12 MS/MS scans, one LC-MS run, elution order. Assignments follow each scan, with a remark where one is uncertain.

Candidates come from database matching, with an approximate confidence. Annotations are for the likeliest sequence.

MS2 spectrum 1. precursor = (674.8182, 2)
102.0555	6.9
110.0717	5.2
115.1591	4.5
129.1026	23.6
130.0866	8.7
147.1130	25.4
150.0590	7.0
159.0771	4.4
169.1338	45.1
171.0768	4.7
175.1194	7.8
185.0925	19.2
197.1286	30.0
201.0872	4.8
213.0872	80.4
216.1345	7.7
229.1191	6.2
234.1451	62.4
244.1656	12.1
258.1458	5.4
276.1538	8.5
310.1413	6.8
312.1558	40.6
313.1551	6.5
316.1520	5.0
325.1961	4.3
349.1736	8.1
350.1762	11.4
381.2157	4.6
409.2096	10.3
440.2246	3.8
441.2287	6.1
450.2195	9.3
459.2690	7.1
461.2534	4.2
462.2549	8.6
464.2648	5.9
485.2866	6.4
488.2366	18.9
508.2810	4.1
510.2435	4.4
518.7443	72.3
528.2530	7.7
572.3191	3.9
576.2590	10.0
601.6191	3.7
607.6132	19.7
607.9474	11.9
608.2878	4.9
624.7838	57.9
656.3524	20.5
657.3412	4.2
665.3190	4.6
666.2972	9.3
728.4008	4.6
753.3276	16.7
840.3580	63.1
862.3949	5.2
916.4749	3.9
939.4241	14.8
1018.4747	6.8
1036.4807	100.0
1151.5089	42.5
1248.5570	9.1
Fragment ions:
102.0555: imm(E)
129.1026: y1-H2O+
130.0866: y1-NH3+
147.1130: y1+
169.1338: a2+
185.0925: internal-PD-CO
197.1286: b2+
213.0872: internal-PD
258.1458: y2-H2O+
276.1538: y2+
310.1413: internal-PDP
312.1558: b3+
381.2157: a4+
409.2096: b4+
450.2195: y4+
508.2810: b5+
518.7443: y10++
576.2590: y11++
624.7838: y12++
665.3190: precursor-H2O++
666.2972: y6+
753.3276: y7+
840.3580: y8+
939.4241: y9+
1018.4747: y10-H2O+
1036.4807: y10+
1151.5089: y11+
1248.5570: y12+
Assignment: VPDPVSSSESSEK selected as M+1, 0.99
Chemical formula: C55H90N14O25 | Intensity explained: 70%

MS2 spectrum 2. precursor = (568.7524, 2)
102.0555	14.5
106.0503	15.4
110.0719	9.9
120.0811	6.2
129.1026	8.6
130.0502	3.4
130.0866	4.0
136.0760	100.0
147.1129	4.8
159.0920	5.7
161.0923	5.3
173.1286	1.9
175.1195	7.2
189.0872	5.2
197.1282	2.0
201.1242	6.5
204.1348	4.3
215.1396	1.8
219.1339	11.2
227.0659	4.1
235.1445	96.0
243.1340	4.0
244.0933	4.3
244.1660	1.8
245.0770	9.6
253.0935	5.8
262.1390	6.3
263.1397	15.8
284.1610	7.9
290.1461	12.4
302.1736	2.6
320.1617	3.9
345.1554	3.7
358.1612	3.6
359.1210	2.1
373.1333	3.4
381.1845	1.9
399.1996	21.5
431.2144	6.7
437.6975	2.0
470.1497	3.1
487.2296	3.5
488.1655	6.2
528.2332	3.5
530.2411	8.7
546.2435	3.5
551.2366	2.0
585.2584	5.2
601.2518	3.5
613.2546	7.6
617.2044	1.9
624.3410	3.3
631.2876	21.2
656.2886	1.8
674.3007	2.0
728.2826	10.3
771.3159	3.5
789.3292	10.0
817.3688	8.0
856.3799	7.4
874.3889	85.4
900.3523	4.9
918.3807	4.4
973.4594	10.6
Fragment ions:
102.0555: imm(E)
106.0503: y1+
161.0923: a2+
189.0872: b2+
201.1242: y2-H2O+
219.1339: y2+
284.1610: b3-H2O+
302.1736: b3+
431.2144: b4+
528.2332: b5-H2O+
546.2435: b5+
656.2886: b6-H2O+
674.3007: b6+
771.3159: b7-H2O+
789.3292: b7+
900.3523: b8-H2O+
918.3807: b8+
Assignment: TSIEDQDELS, 0.90
Chemical formula: C45H73N11O23 | Intensity explained: 17% | Termini: one end was not made by the enzyme

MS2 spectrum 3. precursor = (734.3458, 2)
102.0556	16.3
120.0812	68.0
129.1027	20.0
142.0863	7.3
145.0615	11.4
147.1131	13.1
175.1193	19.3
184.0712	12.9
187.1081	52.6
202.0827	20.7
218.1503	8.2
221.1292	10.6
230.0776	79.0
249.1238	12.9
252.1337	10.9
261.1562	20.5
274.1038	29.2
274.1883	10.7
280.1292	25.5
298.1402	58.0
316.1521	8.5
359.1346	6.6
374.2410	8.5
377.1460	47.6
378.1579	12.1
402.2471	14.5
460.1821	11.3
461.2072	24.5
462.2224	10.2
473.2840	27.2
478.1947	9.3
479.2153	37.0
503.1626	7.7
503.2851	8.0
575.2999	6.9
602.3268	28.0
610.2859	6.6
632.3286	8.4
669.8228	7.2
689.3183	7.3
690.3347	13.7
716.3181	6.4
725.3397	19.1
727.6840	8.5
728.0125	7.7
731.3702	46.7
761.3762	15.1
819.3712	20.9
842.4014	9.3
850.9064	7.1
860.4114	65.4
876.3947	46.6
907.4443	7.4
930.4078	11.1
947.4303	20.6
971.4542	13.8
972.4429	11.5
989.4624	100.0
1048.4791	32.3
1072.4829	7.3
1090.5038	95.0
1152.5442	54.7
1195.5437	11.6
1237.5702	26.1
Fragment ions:
102.0556: a1+
129.1027: y1-H2O+
147.1131: y1+
261.1562: y2+
298.1402: b2-H2O+
316.1521: b2+
374.2410: y3+
461.2072: b3-H2O+
479.2153: b3+
503.1626: internal-DEEE
503.2851: y4+
632.3286: y5+
669.8228: y10++
689.3183: b5-H2O+
725.3397: precursor-H2O++
761.3762: y6+
876.3947: y7+
971.4542: y8-H2O+
972.4429: y8-NH3+
1152.5442: y9+
Assignment: EK[+58.0055]YIDEEELNK, 0.75; else other, 0.25

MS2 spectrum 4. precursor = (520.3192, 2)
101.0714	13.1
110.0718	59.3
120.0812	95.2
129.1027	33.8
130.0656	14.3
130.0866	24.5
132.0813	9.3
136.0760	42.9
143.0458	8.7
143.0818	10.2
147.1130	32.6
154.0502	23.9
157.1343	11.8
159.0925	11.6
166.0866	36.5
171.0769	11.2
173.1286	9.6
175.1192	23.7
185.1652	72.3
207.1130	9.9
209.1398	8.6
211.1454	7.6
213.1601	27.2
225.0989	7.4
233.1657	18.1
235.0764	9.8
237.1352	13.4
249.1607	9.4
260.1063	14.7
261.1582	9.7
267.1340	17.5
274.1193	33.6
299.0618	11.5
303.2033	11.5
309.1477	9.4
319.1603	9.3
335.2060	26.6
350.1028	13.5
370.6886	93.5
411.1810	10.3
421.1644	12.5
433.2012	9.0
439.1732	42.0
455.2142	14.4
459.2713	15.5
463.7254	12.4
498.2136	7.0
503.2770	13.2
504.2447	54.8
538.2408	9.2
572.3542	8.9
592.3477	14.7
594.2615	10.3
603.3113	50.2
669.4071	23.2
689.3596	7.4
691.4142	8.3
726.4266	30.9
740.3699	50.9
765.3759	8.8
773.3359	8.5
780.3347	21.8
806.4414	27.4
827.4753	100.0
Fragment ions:
175.1192: y1+
185.1652: a2+
213.1601: b2+
335.2060: y6++
459.2713: y4+
572.3542: y5+
669.4071: y6+
726.4266: y7+
827.4753: y8+
Assignment: LVTGPLAVNR, 0.99
Chemical formula: C46H82N14O13 | Intensity explained: 22% | Termini: one end was not made by the enzyme

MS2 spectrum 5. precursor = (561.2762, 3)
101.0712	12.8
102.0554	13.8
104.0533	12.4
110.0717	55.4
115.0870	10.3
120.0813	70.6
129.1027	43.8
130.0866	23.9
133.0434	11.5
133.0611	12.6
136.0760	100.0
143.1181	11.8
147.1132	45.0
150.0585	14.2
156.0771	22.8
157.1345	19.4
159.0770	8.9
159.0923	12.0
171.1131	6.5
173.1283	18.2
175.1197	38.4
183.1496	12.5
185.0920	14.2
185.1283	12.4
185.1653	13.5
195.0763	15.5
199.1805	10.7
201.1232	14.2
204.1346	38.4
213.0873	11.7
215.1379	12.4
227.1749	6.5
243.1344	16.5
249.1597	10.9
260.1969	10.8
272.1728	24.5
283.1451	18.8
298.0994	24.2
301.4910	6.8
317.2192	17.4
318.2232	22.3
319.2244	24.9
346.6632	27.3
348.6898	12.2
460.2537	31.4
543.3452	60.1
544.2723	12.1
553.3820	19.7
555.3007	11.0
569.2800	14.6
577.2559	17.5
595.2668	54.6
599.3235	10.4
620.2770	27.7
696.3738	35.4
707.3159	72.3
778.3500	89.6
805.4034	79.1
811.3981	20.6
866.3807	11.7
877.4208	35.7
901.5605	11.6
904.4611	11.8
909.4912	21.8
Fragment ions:
110.0717: imm(H)
133.0434: a1+
175.1197: y1+
298.0994: b2+
346.6632: b6++
460.2537: y4+
544.2723: y10++
577.2559: b5-H2O+
595.2668: b5+
620.2770: y5+
707.3159: y6+
778.3500: y7+
805.4034: b7+
877.4208: y8+
904.4611: b8+
Assignment: C[+57.0215]HPSLPLVASC[+57.0215]GLDR, 0.99
Chemical formula: C70H116N22O22S2 | Intensity explained: 37% | Termini: one end was not made by the enzyme

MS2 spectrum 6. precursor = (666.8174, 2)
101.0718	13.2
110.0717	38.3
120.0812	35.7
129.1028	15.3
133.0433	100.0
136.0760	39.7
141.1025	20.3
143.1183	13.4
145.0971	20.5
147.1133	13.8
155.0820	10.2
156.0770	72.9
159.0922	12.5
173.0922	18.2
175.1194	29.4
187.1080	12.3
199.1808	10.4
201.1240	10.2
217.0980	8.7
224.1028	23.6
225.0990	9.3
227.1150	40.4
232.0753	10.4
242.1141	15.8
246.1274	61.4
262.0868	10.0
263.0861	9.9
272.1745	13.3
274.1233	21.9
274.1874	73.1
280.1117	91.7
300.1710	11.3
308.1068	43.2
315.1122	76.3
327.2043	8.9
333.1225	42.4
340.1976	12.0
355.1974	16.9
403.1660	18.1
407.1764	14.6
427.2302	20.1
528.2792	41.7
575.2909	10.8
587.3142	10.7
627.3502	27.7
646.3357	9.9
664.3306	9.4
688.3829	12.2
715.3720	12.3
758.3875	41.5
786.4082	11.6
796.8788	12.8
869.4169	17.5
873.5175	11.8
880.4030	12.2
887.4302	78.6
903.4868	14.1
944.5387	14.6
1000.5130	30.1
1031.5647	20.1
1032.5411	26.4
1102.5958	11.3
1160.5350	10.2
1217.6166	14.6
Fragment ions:
110.0717: imm(H)
133.0433: imm(C(cam))
145.0971: a2+
155.0820: b2-H2O+
156.0770: y1+
173.0922: b2+
227.1150: y2+
315.1122: b3-H2O+
333.1225: b3+
340.1976: y3+
403.1660: internal-C[+57.0215]IE
427.2302: y4+
528.2792: y5+
627.3502: y6+
758.3875: y7+
869.4169: y8-H2O+
887.4302: y8+
1000.5130: y9+
1160.5350: y10+
Assignment: ATC[+57.0215]IEMVTSLAH, 0.99
Chemical formula: C55H93N15O19S2 | Intensity explained: 45% | Termini: one end was not made by the enzyme

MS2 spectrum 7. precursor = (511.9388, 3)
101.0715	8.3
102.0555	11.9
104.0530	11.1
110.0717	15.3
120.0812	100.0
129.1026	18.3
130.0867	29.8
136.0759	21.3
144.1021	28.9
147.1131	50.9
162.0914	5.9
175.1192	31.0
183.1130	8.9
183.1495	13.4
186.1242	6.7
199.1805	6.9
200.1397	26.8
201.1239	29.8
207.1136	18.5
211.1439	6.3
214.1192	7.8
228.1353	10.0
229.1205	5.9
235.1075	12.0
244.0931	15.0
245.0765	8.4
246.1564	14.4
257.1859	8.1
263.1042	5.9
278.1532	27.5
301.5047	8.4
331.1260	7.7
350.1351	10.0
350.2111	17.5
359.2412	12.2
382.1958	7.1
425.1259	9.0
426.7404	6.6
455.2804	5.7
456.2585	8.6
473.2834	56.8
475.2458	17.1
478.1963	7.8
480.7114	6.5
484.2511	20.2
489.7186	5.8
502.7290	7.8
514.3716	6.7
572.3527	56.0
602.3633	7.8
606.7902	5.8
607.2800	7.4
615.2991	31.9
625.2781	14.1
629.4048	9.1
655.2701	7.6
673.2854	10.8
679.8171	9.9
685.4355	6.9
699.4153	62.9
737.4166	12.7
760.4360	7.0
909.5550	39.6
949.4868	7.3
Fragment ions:
101.0715: imm(Q)
102.0555: imm(E)
120.0812: imm(F)
175.1192: y1+
207.1136: a2+
235.1075: b2+
331.1260: internal-SDQ
350.1351: b3+
350.2111: y5++
455.2804: y7++
478.1963: b4+
602.3633: y4+
699.4153: y5+
909.5550: y7+
Assignment: FSDQFPLPLK[+57.0215]ER, 0.65; else FSDQFPLPLKE[+57.0215]R, 0.05; else other, 0.30

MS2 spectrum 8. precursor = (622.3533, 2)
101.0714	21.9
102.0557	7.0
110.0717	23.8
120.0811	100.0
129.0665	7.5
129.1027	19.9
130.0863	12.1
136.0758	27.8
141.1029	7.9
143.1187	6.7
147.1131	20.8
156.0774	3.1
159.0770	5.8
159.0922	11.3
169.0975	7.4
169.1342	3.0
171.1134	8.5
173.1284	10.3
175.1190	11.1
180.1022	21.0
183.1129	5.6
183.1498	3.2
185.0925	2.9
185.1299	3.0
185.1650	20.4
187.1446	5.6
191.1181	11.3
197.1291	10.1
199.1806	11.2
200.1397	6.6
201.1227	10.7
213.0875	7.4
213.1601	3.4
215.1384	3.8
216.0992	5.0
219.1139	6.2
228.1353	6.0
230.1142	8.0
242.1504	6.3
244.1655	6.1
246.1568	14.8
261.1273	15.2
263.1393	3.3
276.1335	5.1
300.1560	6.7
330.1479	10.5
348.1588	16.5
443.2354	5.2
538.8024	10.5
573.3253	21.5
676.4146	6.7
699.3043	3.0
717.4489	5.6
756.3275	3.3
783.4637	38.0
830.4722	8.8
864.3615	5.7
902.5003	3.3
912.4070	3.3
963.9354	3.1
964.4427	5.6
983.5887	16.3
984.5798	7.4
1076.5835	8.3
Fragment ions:
102.0557: imm(E)
129.1027: y1-H2O+
130.0863: y1-NH3+
147.1131: y1+
197.1291: b2-CH4SO+
261.1273: b2+
330.1479: b3-H2O+
348.1588: b3+
443.2354: b4-H2O+
573.3253: y5+
783.4637: y7+
983.5887: y9+
Assignment: IM[+15.9949]SLPLPESLK, 0.99
Chemical formula: C56H98N12O17S | Intensity explained: 27%

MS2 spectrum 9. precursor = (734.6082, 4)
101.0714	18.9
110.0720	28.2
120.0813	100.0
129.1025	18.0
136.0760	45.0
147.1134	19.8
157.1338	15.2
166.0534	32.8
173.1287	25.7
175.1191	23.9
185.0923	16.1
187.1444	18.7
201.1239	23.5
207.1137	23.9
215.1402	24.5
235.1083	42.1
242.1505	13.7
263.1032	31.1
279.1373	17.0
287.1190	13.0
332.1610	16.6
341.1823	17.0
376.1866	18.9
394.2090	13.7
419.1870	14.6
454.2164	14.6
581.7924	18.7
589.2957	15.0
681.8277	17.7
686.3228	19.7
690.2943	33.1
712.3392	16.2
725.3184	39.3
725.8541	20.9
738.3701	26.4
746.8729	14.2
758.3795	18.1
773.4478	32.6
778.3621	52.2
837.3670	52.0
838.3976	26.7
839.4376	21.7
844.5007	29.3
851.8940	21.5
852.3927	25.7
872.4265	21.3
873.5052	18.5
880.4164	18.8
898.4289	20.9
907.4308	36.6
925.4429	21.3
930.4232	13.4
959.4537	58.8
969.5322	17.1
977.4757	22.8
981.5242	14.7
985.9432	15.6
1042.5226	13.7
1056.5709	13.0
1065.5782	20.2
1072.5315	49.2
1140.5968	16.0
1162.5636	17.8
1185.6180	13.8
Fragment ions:
101.0714: imm(Q)
110.0720: imm(H)
120.0813: imm(F)
129.1025: y1-H2O+
136.0760: imm(Y)
147.1134: y1+
242.1505: b2+
332.1610: internal-FPS
686.3228: y12++
738.3701: y6+
758.3795: b7-H2O+
778.3621: y14++
851.8940: y15++
852.3927: y15++ isotope
977.4757: y9+
Assignment: LQNAVYSELNVFPSPC[+57.0215]HPAAPPEHMK selected as M+2, 0.85; else other, 0.15
Chemical formula: C131H197N35O38S2 | Intensity explained: 28%

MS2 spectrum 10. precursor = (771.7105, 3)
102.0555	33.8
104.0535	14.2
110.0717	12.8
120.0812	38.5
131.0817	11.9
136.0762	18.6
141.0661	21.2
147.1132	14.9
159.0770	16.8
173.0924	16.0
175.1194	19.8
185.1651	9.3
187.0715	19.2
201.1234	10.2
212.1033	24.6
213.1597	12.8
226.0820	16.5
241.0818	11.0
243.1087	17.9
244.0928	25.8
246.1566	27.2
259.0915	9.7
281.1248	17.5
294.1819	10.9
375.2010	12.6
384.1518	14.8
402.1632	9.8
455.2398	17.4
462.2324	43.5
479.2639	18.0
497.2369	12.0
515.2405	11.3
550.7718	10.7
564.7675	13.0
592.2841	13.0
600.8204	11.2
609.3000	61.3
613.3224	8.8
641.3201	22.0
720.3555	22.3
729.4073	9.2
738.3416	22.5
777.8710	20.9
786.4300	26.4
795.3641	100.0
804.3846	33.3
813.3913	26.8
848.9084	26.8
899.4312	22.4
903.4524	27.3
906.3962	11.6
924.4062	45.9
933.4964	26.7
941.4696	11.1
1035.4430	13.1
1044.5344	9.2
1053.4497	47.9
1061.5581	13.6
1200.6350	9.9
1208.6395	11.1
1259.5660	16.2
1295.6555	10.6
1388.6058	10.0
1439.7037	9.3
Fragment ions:
110.0717: imm(H)
120.0812: imm(F)
131.0817: a2+
141.0661: b2-H2O+
147.1132: y1+
159.0770: b2+
173.0924: internal-TA
187.0715: internal-AD
212.1033: b3-H2O+
244.0928: internal-AGD
294.1819: y2+
384.1518: b5-H2O+
402.1632: b5+
455.2398: internal-FGHL
462.2324: y5-NH3+
479.2639: y5+
497.2369: b6-H2O+
515.2405: b6+
720.3555: y14++
729.4073: y7+
777.8710: y15++
786.4300: y8+
804.3846: y16-H2O++
813.3913: y16++
848.9084: y17++
899.4312: y18++
933.4964: y9+
1044.5344: y10-NH3+
1061.5581: y10+
1295.6555: y12+
1439.7037: y14+
Assignment: GTAGDLTAADGSSFQFGHLGGAFK selected as M+1, 0.90
Chemical formula: C102H150N28O34 | Intensity explained: 46%

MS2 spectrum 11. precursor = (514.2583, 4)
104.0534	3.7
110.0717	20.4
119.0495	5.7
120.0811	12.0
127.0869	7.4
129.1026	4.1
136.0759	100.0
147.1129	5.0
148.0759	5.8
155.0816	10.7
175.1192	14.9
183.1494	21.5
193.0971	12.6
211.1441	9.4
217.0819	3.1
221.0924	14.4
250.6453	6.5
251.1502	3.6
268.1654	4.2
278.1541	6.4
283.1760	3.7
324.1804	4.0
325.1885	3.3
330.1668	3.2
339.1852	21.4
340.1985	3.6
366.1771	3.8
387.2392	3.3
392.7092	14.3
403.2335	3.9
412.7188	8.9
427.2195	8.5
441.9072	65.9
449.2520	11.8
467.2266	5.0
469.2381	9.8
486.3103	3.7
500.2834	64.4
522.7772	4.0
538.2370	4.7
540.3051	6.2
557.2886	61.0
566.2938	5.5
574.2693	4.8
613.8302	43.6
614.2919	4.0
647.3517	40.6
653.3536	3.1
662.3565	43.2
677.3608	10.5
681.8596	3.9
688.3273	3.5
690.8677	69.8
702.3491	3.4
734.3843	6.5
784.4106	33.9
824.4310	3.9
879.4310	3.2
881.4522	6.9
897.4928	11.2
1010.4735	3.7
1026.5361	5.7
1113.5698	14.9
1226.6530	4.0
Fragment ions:
104.0534: imm(M)
110.0717: imm(H)
129.1026: y1-H2O+
147.1129: y1+
278.1541: y2+
283.1760: b2+
340.1985: b3+
469.2381: b4+
522.7772: b9++
538.2370: y4+
566.2938: b5+
574.2693: y9++
662.3565: b6-NH3+
688.3273: y11++
702.3491: b12++
879.4310: y7+
1010.4735: y8+
1026.5361: b9-H2O+
Assignment: K[+57.0215]PGEPIDLHMVEIMEMK, 0.60; else [+57.0215]-KPGEPIDLHMVEIMEMK, 0.10; else other, 0.30

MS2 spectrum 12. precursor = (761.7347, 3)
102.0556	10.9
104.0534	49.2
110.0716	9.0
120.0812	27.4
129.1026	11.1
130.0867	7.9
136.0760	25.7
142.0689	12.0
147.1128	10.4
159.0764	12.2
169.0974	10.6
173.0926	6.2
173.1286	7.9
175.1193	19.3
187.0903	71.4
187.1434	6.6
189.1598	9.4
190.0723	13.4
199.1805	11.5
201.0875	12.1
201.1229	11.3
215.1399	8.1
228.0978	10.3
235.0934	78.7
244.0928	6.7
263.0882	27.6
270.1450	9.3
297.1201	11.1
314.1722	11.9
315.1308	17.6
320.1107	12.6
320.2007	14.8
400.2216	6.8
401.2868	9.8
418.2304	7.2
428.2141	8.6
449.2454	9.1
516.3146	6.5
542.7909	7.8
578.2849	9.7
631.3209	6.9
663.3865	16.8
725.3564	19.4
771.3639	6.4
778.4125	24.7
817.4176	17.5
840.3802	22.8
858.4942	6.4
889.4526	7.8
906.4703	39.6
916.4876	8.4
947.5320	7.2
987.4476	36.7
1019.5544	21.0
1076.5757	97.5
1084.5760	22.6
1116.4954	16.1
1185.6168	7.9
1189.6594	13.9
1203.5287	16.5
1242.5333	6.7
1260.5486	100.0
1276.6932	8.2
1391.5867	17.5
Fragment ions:
102.0556: imm(E)
173.0926: a2+
175.1193: y1+
201.0875: b2+
314.1722: b3+
542.7909: y10++
631.3209: y5+
817.4176: y7+
916.4876: y8+
1084.5760: y10+
1185.6168: y11+
Assignment: AELIDALAN[+0.9840]SVTPAVSVNNEVR, 0.60; else AELIDALANSVTPAVSVNNEVR selected as M+1, 0.25

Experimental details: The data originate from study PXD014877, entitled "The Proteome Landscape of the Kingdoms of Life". A survey of the proteomes of about 100 taxonomically diverse organisms from all kingdoms of life (bacteria, archaea, protists, fungi, plants, animals), measured with one standardized workflow using a microstructured chromatography column. Eukaryotic digests were split into 8 high-pH reversed-phase fractions, while prokaryotes were measured as single runs. The data are used to compare proteome composition across species and to train peptide property prediction. Automated in-StageTip (PreOmics iST) lysis, reduction and alkylation at 95 °C, trypsin/LysC digestion; eukaryotic peptides fractionated into 8 high-pH reversed-phase fractions; nanoLC on uPAC micropillar columns, label-free DDA on Q Exactive HF-X. Sample conditions: organism: Gallus gallus; fraction: high-pH fraction 7. Proteins were proteolysed with trypsin. Ion dissociation was performed by HCD.